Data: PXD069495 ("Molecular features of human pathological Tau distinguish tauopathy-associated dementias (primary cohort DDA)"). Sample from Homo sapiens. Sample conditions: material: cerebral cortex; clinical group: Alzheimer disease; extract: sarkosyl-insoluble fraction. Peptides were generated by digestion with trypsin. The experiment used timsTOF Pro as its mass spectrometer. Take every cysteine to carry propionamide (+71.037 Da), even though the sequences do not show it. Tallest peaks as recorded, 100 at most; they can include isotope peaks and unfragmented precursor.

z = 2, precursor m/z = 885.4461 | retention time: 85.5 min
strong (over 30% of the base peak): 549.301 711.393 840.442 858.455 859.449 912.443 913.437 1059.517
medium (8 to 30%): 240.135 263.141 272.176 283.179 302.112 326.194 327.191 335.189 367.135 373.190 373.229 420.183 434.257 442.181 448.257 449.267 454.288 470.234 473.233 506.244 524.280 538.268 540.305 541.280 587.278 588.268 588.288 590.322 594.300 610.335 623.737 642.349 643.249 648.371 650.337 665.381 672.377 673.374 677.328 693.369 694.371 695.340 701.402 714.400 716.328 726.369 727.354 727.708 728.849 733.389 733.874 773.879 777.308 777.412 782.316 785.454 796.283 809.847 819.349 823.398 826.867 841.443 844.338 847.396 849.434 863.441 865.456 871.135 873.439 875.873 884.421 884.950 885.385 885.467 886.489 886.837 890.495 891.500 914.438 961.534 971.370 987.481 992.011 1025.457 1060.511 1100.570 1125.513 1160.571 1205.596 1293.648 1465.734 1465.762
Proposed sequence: WLPAAATFPVQDPASGAA (90%)
Modified residues: none; Molecular formula: C82H120N20O24; Monoisotopic mass: 1768.8784 Da; Mass error: -0.4 ppm; Explained intensity: 29%; Bonds covered: 7 of 17; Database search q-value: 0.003; Protein: Succinate-semialdehyde dehydrogenase, mitochondrial (ALDH5A1, P51649); Position in protein: 69-86; Organism: Homo sapiens
What each peak is:
ion	m/z
internal PAA	240.135
a2	272.176
y6	473.233
y7	588.268
b6	610.335
b7-H2O	693.369
b7	711.393
y8	716.328
b8-H2O	840.442
b8-H2O 13C	841.443
b8	858.455
y10	912.443
y11	1059.517
y11 13C	1060.511
y12	1160.571
b14	1465.734